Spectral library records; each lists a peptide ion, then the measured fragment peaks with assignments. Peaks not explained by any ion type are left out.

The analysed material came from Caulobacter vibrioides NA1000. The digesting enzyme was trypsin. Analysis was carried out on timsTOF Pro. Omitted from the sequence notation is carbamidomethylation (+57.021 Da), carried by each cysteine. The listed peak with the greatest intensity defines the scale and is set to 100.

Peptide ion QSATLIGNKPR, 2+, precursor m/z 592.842
269.126, 5% <b3-H2O>; 370.172, 13% <b4-H2O>;
388.184, 7% <b4>; 399.256, 5% <y7(2+)>;
483.255, 9% <b5-H2O>; 484.237, 8% <b5-NH3>;
501.265, 5% <b5>; 514.312, 6% <y4>;
519.809, 6% <y10-H2O(2+)>; 554.313, 6% <y5-NH3>;
571.327, 45% <y5>; 583.833, 100% <precursor-H2O(2+)>;
596.335, 19% <b6-H2O>; 614.356, 5% <b6>;
684.414, 90% <y6>; 797.493, 18% <y7>;
898.550, 9% <y8>; 969.585, 5% <y9>;
1184.675, 94% <precursor>
Assignment confidence: very high, 99%

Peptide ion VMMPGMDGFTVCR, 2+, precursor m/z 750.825
203.119, 3% <a2>; 535.258, 2% <y4>;
561.246, 1% <y10-H2O(2+)>; 635.770, 21% <y11(2+)>;
739.356, 2% <y6>; 742.328, 1% <precursor-NH3(2+)>;
854.385, 4% <y7>; 1042.447, 7% <y9>;
1139.493, 100% <y10>; 1270.532, 3% <y11>
Assignment confidence: very high, 99%